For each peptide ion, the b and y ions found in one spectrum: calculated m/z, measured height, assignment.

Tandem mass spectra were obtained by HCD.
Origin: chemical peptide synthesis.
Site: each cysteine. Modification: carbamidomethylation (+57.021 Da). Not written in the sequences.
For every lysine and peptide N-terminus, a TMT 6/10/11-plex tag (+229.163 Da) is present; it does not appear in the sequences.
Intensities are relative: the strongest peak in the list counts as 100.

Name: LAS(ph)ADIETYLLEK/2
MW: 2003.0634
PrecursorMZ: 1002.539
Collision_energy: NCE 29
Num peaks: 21
343.254 69 b1
376.276 100 y1
414.291 63 b2
505.318 48 y2
618.402 41 y3
652.327 6 b4
731.486 35 y4
767.354 53 b5
880.438 28 b6
894.550 25 y5
995.597 47 y6
1009.480 21 b7
1124.640 37 y7
1237.724 72 y8
1273.591 6 b9
1352.751 20 y9
1386.676 9 b10
1423.788 44 y10
1499.760 6 b11
1590.786 8 y11
1628.802 9 b12

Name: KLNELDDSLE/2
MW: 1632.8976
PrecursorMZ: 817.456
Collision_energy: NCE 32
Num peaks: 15
148.060 5 y1
261.145 7 y2
528.845 11 b5^2
586.358 45 b6^2
587.428 5 b1
643.871 100 b7^2
687.387 61 b8^2
700.512 2 b2
743.930 13 b9^2
814.555 2 b3
943.598 4 b4
1056.682 2 b5
1171.709 3 b6
1286.736 3 b7
1373.768 1 b8

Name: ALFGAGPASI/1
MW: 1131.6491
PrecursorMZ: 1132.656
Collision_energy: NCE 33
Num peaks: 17
219.134 4 y2
290.171 1 y3
301.207 70 b1
387.224 16 y4
414.291 100 b2
444.245 10 y5
515.282 2 y6
561.360 70 b3
572.304 4 y7
618.381 72 b4
689.418 75 b5
719.372 6 y8
746.440 60 b6
832.456 2 y9
843.493 3 b7
914.530 17 b8
1001.562 13 b9

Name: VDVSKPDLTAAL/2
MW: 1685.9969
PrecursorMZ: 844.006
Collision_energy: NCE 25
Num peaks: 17
203.139 1 y2
329.239 11 b1
444.266 23 b2
488.308 1 y5
543.334 6 b3
600.355 100 b7^2
630.366 3 b4
656.897 14 b8^2
700.388 5 y7
707.421 22 b9^2
742.940 38 b10^2
778.458 48 b11^2
987.624 5 b5
1057.646 1 y8
1144.677 2 y9
1243.746 3 y10
1358.773 2 y11

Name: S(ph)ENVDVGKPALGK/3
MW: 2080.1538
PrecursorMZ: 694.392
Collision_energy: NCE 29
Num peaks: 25
357.739 4 y5^2
376.276 11 y1
397.169 16 b1
433.297 20 y2
526.211 3 b2
536.368 9 y6^2
546.381 11 y3
564.879 25 y7^2
614.413 100 y8^2
617.418 5 y4
640.254 5 b3
671.927 23 y9^2
684.352 68 b8^2
714.471 85 y5
721.461 8 y10^2
732.879 1 b9^2
739.323 5 b4
768.397 6 b10^2
778.482 10 y11^2
824.939 5 b11^2
843.004 12 y12^2
854.349 19 b5
953.418 2 b6
1010.439 1 b7
1128.750 2 y7

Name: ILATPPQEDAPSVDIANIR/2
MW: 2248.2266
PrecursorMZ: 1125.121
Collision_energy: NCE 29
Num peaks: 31
175.119 5 y1
288.203 2 y2
343.254 31 b1
402.246 2 y3
456.338 31 b2
473.283 3 y4
527.375 53 b3
586.367 37 y5
628.423 100 b4
701.394 4 y6
762.886 4 y14^2
800.462 1 y7
811.413 49 y15^2
861.936 2 y16^2
887.495 1 y8
950.587 2 b7
984.547 14 y9
1055.584 52 y10
1079.630 3 b8
1170.611 7 y11
1194.657 17 b9
1265.694 8 b10
1299.654 4 y12
1427.713 3 y13
1524.765 15 y14
1548.847 1 b13
1621.818 84 y15
1663.874 6 b14
1722.866 14 y16
1793.903 11 y17
1906.987 10 y18

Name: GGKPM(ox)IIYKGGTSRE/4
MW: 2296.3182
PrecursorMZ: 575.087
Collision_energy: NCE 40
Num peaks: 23
148.060 16 y1
287.192 11 b1
304.162 11 y2
344.213 16 b2
351.239 100 b3^2
391.194 11 y3
473.283 32 b5^2
482.275 16 y7^2
529.825 37 b6^2
549.263 11 y5
563.806 42 y8^2
564.688 11 b9^3
586.367 16 b7^2
602.702 11 b11^3
606.284 53 y6
620.348 58 y9^2
636.385 21 b12^3
665.395 11 b13^3
671.052 32 y14^3
676.890 32 y10^2
798.935 11 y12^2
963.542 21 y7
1126.605 11 y8

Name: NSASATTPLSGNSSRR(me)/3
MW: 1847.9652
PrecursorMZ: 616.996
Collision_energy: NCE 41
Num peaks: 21
189.135 100 y1
344.213 22 b1
345.686 4 y6^2
389.202 11 y7^2
431.245 23 b2
494.270 59 y9^2
502.282 50 b3
544.794 8 y10^2
589.314 68 b4
595.318 10 y11^2
630.836 9 y12^2
633.343 6 y5
660.351 78 b5
674.352 5 y13^2
690.364 7 y6
709.871 6 y14^2
753.387 7 y15^2
761.399 59 b6
777.396 14 y7
862.447 27 b7
987.533 17 y9

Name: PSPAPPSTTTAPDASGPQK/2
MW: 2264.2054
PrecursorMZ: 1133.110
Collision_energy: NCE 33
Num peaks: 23
376.276 21 y1
414.255 46 b2
582.345 100 b4
601.387 15 y3
658.409 22 y4
679.398 6 b5
745.441 14 y5
816.478 47 y6
842.441 55 y15^2
863.482 4 b7
926.486 8 y17^2
964.530 6 b8
1028.557 40 y8
1065.578 4 b9
1099.594 10 y9
1166.625 7 b10
1200.642 7 y10
1237.663 17 b11
1301.690 7 y11
1402.738 4 y12
1449.742 13 b13
1586.822 3 y14
1683.875 12 y15

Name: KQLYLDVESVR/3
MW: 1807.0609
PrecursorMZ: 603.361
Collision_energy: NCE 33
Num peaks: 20
175.119 30 y1
274.187 2 y2
294.218 11 b1^2
358.247 17 b2^2
361.219 20 y3
414.789 32 b3^2
490.262 3 y4
496.321 27 b4^2
552.863 12 b5^2
587.428 2 b1
589.330 50 y5
610.376 100 b6^2
659.910 17 b7^2
704.357 11 y6
724.432 32 b8^2
767.948 16 b9^2
817.441 15 y7
980.505 11 y8
1093.589 4 y9
1221.647 2 y10

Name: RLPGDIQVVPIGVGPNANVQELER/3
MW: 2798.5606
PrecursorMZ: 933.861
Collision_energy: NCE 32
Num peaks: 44
175.119 4 y1
304.162 2 y2
384.732 30 b5^2
386.271 2 b1
417.246 3 y3
441.274 2 b6^2
499.355 2 b2
505.303 64 b7^2
546.288 3 y4
554.837 92 b8^2
585.299 9 y10^2
604.372 100 b9^2
613.810 7 y11^2
652.898 9 b10^2
663.344 1 y12^2
674.347 8 y5
691.855 3 y13^2
709.440 10 b11^2
737.951 15 b12^2
748.397 1 y14^2
768.457 10 b5
787.485 8 b13^2
796.923 18 y15^2
815.996 7 b14^2
846.457 3 y16^2
881.541 2 b6
887.458 7 y7
921.544 1 b16^2
958.495 6 y8
1009.599 7 b7
1072.538 3 y9
1108.668 10 b8
1169.591 14 y10
1207.736 23 b9
1226.612 26 y11
1325.681 5 y12
1382.702 14 y13
1417.873 2 b11
1474.894 2 b12
1495.786 3 y14
1573.963 2 b13
1592.839 33 y15
1630.984 2 b14
1691.907 2 y16

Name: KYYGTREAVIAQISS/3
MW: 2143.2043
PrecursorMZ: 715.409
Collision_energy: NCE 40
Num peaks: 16
106.050 15 y1
193.082 58 y2
294.218 7 b1^2
306.166 4 y3
375.749 7 b2^2
457.281 6 b3^2
485.792 2 b4^2
536.316 5 b5^2
587.428 14 b1
614.366 42 b6^2
678.887 15 b7^2
714.406 49 b8^2
763.940 100 b9^2
820.482 78 b10^2
856.001 60 b11^2
920.030 33 b12^2

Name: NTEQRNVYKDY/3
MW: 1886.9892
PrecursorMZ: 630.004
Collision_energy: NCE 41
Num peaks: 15
182.081 12 y1
344.213 29 b1
429.735 13 b5^2
445.261 34 b2
486.757 10 b6^2
574.303 100 b3
617.823 14 b8^2
654.366 47 y3
657.854 15 y8^2
702.362 32 b4
722.375 6 y9^2
817.429 57 y4
916.498 16 y5
1030.541 23 y6
1234.638 9 b8

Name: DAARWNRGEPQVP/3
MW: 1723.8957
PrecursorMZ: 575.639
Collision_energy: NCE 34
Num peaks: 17
116.071 100 y1
215.139 17 y2
322.190 20 b4^2
345.197 34 b1
416.234 3 b2
440.250 6 y4
472.251 6 b6^2
487.271 3 b3
550.302 6 b7^2
578.812 6 b8^2
619.823 11 y10^2
643.334 51 b9^2
690.860 31 y12^2
691.860 26 b10^2
755.889 86 b11^2
805.423 17 b12^2
1082.538 6 y9